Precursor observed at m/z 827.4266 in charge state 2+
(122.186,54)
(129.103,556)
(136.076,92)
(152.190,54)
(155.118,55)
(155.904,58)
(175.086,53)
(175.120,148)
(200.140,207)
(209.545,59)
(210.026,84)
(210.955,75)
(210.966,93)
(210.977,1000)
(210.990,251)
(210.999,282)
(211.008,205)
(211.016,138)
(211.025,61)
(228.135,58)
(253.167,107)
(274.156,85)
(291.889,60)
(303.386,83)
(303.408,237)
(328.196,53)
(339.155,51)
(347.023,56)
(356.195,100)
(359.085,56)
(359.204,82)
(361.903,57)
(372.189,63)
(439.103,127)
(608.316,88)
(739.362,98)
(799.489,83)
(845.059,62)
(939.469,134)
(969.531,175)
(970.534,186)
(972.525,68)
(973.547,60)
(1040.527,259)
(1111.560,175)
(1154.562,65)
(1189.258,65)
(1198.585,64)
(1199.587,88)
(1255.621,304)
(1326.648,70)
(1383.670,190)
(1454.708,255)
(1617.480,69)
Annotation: 175.120 = y1 | 608.316 = y6 | 739.362 = y7 | 939.469 = y9 | 1040.527 = y10 | 1111.560 = y11 | 1198.585 = y12 | 1255.621 = y13 | 1326.648 = y14 | 1383.670 = y15 | 1454.708 = y16 | 200.140 = b2 | 328.196 = b4 | 253.167 = b3-H2O | 136.076 = immonium Y | 1199.587 = y12 isotope
Match: AKAGAGSATLSMAYAGAR
Match confidence: 0.99
Alternatives: none
Modifications: none
Chemical formula: C69H116N22O23S
Precursor mass error: +5.0 ppm
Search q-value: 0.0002
Stretches of unproven order: A1-K2, L10-S11, A13-A17

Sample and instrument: Taxonomy: Drosophila melanogaster. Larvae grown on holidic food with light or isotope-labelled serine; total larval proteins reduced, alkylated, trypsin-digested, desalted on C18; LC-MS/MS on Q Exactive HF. enzyme=trypsin. Frag. method: HCD.